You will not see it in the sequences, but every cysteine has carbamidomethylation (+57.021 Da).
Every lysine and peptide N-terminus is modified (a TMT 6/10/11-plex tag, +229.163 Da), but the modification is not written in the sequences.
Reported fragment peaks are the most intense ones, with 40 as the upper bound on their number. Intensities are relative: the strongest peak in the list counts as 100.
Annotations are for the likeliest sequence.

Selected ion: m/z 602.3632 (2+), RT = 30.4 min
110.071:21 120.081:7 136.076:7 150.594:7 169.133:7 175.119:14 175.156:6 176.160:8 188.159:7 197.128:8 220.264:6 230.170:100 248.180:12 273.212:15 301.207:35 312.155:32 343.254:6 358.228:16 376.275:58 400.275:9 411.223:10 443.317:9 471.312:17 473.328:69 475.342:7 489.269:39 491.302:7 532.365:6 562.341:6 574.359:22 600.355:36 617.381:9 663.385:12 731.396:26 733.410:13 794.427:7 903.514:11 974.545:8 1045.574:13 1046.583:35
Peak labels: 376.275 is y1 +K, 473.328 is y2 +P, 733.410 is y4 +EM, 903.514 is y6 +GL, 301.207 is b1 +A, 358.228 is b2 +G, 471.312 is b3 +L, 600.355 is b4 +E, 731.396 is b5 +M, 273.212 is a1, 443.317 is a3, 230.170 is intact tag
Sequence: AGLEMPK (almost certain, 99%)
Chemical formula: C48[13C]8H96N10[15N]2O14S | Calculated mass: 1202.7099 Da | Explained intensity: 55% | Bond coverage: 6 of 6 | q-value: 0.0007 | Order taken from the database: none

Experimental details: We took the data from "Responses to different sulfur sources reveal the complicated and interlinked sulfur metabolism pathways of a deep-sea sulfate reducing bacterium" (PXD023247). Biological source: Oceanidesulfovibrio marinus. Recorded for this sample: run type: fraction series; strain: CS1; material: cells. Protease for the digest: trypsin. Acquisition: HCD on Q Exactive Plus.